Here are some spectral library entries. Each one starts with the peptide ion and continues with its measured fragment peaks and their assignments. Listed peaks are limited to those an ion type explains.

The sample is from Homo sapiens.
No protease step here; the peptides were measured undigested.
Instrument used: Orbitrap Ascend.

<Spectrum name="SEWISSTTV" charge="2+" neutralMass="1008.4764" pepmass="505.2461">
<mz>118.086 159.092 189.087 201.124 217.082 219.134 387.204 403.162 516.245 603.279</mz>
<abundance>0.35 1.00 0.75 0.21 0.51 0.77 0.16 0.98 0.32 0.16</abundance>
<annotation>"y1+" "immonium W" "a2+" "y2-H2O+" "b2+" "y2+" "int WIS" "b3+" "b4+" "b5+"</annotation>
</Spectrum>
Chance of being right: 0.99

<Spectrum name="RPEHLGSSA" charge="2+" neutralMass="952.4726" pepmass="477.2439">
<mz>110.071 177.087 260.636 345.688 389.204 423.714 520.262 633.349 690.371 759.391 777.413 864.429 953.480</mz>
<abundance>0.04 0.07 0.03 0.20 0.05 0.08 0.24 0.09 0.05 0.22 0.05 0.12 1.00</abundance>
<annotation>"immonium H" "y2+" "b4++" "b6++" "b7++" "b8-H2O++" "b4+" "b5+" "b6+" "b7-H2O+" "b7+" "b8+" "precursor+"</annotation>
</Spectrum>
Chance of being right: 0.99